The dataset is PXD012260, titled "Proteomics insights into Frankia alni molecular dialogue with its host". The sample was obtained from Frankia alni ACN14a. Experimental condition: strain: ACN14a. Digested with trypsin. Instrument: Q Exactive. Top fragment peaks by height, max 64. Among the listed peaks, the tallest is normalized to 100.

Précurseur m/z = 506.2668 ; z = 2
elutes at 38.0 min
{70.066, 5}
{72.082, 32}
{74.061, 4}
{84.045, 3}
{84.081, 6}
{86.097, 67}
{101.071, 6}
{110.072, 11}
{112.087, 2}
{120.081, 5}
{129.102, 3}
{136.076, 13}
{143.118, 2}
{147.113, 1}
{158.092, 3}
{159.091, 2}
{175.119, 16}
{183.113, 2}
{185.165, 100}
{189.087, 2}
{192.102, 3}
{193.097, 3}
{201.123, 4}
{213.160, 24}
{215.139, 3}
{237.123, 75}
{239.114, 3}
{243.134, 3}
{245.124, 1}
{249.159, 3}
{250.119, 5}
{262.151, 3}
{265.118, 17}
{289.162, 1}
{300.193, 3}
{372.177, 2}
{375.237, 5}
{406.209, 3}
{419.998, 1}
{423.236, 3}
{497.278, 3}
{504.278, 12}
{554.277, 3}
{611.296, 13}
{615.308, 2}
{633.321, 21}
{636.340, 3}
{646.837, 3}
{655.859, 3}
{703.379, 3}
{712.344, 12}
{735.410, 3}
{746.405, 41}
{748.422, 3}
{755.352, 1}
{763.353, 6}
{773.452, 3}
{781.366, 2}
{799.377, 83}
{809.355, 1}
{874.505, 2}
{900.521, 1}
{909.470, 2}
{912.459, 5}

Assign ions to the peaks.
ion	m/z
y1	175.119
y3	423.236
y4	554.277
y5	611.296
y6	712.344
y7	799.377
y8	912.459
b2	213.160
b3	300.193
y1-NH3	158.092
y3-NH3	406.209
y7-H2O	781.366
a2	185.165
IS-H2O internal	183.113
ST internal	189.087
IS internal	201.123
Imm-V	72.082
Imm-T	74.061
Imm-L/I	86.097
Imm-R-NH3	112.087
Imm-F	120.081

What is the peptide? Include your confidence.
VISTGMFTR [0.99]
Probably mixed in: TYLEELSR (2+, m/z 505.76): y2 262.151, b2 265.118, y3 375.237, y4 504.278, y5 633.321, y6 746.405, y7 909.470